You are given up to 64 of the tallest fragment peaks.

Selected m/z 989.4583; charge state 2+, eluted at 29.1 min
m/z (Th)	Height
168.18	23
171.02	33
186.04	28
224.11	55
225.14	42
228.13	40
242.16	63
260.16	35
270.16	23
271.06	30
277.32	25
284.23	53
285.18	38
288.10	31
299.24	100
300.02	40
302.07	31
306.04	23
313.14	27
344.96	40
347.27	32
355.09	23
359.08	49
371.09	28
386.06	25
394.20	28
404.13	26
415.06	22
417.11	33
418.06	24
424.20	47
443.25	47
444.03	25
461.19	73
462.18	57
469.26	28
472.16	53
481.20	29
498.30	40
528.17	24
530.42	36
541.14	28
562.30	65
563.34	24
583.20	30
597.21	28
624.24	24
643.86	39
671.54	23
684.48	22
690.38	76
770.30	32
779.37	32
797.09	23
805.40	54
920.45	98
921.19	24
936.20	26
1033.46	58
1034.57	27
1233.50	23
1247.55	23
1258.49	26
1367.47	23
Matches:
1. IQGMDGEDVLDDGATGGSLK - almost certain, 99%
Mods: none | Elemental formula: C80H132N22O34S | Calculated mass: 1976.8997 Da | Error: +1.2 ppm | Cleavages seen: 12 of 19 | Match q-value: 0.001 | Precursor neutral mass: 1976.902 Da | Order taken from the database: I1-Q2, M4-E7, D8-V9, G13-A14, L19-K20
Fragment assignments:
b2-H2O 224.11
b2 242.16
y2 260.16
a3 271.06
b3 299.24
y3 347.27
y4 404.13
y5 461.19
b5-NH3 528.17
y6 562.30
y6 13C 563.34
y13++ 624.24
y8 690.38
y9 805.40
y10 920.45
y11 1033.46
y11 13C 1034.57
y13 1247.55

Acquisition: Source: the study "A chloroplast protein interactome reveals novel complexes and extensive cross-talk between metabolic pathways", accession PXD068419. The sample was taken from Chlamydomonas reinhardtii. The enzyme used for digestion was trypsin. The mass spectrometer was Orbitrap Fusion Lumos. Expect fragment mass errors of up to 0.5 m/z.